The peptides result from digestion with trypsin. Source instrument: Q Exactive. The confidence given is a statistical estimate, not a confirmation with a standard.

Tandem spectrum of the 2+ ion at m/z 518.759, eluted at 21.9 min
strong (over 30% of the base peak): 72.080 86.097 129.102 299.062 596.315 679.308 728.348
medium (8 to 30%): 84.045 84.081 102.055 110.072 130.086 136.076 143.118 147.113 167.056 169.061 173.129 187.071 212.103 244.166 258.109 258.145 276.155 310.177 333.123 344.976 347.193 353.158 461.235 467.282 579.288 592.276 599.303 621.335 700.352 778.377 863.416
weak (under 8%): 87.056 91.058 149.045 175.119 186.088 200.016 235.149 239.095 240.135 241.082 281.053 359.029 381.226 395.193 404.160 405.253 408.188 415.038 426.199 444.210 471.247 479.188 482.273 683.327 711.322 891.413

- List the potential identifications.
  1. [Gln->pyro-Glu]-QESINTHPK (confidence 99%)

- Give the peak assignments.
  86.097 = immonium L/I, 596.315 = y5, 129.102 = y1-H2O, 147.113 = y1, 84.081 = immonium K-NH3, 244.166 = y2, 84.045 = a1, 130.086 = y1-NH3, 102.055 = immonium E, 110.072 = immonium H, 579.288 = y5-NH3, 381.226 = y3, 241.082 = b2, 482.273 = y4, 87.056 = immonium N
Apparently also in the isolation window: EGAVSMNAEK, 2+, precursor 518.24. Ions: 187.071 = b2, 258.109 = b3, 276.155 = y2, 347.193 = y3, 444.210 = b5, 461.235 = y4, 592.276 = y5, 679.308 = y6, 778.377 = y7